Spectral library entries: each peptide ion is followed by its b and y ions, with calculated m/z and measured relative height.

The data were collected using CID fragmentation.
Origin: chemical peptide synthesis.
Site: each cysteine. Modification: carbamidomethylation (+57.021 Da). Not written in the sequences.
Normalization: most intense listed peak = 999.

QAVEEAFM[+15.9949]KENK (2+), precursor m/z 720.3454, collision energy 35
261.156 999 y2+
299.171 333 b3+
390.198 333 y3+
518.293 666 y4+
590.271 666 b10++
620.798 666 y10++
647.293 666 b11++
656.316 999 y11++
665.329 999 y5+
812.397 999 y6+
883.434 999 y7+
1012.477 666 y8+
1050.492 666 b9+
1141.519 666 y9+
1179.535 666 b10+
1293.578 333 b11+

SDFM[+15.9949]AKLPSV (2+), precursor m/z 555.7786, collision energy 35
203.066 20 b2+
205.118 40 y2+
302.171 559 y3+
350.135 70 b3+
381.215 70 y7++
405.197 20 b7++
415.255 170 y4+
453.723 130 b8++
454.749 789 y8++
497.170 759 b4+
512.263 60 y9++
543.350 170 y5+
568.207 150 b5+
614.387 240 y6+
696.302 180 b6+
761.423 190 y7+
809.386 999 b7+
906.439 30 b8+
908.491 40 y8+
993.471 80 b9+

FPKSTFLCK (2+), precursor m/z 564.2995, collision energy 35
230.631 29 b4++
245.128 118 b2+
307.143 147 y2+
373.223 147 b3+
420.228 88 y3+
442.239 999 y7++
460.255 59 b4+
490.765 676 y8++
491.247 353 b8++
668.344 206 y5+
708.372 176 b6+
755.376 735 y6+
821.456 176 b7+
883.471 382 y7+
980.523 294 y8+
981.486 411 b8+

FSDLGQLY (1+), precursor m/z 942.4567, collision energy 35
350.135 30 b3+
423.224 30 y3+
463.219 60 b4+
480.245 30 y4+
520.240 40 b5+
593.329 40 y5+
648.299 370 b6+
708.356 50 y6+
761.383 999 b7+

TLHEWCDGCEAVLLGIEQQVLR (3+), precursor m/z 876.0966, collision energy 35
288.203 100 y2+
352.198 20 b3+
387.271 90 y3+
414.179 30 b6++
515.330 140 y4+
528.314 50 y9++
580.218 10 b9++
584.856 30 y10++
634.390 20 y11++
643.389 280 y5+
644.740 120 b10++
667.320 30 b5+
669.909 20 y12++
680.258 90 b11++
729.792 200 b12++
734.430 20 y13++
772.431 420 y6+
786.334 370 b13++
814.445 210 y14++
827.350 80 b6+
842.956 739 y15++
885.515 210 y7+
900.470 20 y16++
927.929 150 b16++
942.537 999 y8+
992.451 310 b17++
999.399 50 b8+
1055.621 200 y9+
1056.480 290 b18++
1073.525 10 y18++
1120.509 310 b19++
1159.430 30 b9+
1168.705 80 y10+
1170.043 340 b20++
1206.575 30 y20++
1226.585 789 b21++
1263.117 20 y21++
1267.773 30 y11+
1288.472 20 b10+
1338.810 30 y12+
1359.509 20 b11+
1458.578 40 b12+
1571.662 40 b13+
1684.746 10 b14+